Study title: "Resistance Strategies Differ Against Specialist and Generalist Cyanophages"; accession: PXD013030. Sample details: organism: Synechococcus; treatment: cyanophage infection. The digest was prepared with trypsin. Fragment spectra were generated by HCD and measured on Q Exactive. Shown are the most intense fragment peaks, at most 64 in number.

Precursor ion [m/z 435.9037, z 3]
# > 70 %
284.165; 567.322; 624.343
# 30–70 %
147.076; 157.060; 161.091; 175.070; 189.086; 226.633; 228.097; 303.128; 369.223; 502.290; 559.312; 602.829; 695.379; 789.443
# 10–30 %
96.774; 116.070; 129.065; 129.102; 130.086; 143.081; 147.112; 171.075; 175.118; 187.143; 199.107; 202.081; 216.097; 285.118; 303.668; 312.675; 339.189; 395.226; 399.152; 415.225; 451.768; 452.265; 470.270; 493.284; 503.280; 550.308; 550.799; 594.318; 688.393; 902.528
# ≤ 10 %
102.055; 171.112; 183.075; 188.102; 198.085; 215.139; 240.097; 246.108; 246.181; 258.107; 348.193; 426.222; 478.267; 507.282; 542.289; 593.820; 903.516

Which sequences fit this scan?
TSNTITK[Carbamidomethyl]EQVK
ID confidence: probable, 85%
Close rivals: something else - outside chance, 15%

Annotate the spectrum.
{"E immonium": 102.055, "y1-H2O": 129.102, "y1-NH3": 130.086, "y1": 147.112, "a2": 161.091, "b2-H2O": 171.075, "b2": 189.086, "y2": 246.181, "b3-H2O": 285.118, "b3": 303.128, "y6²⁺": 395.226, "y7²⁺": 451.768, "y8-H2O²⁺": 493.284, "y8²⁺": 502.290, "y4": 503.280, "int. K[Carbamidomethyl]EQV": 542.289, "y9-H2O²⁺": 550.308, "y9-NH3²⁺": 550.799, "y9²⁺": 559.312, "y10-H2O²⁺": 593.820, "y10-NH3²⁺": 594.318, "y10²⁺": 602.829, "y5": 688.393, "y6": 789.443, "y7": 902.528}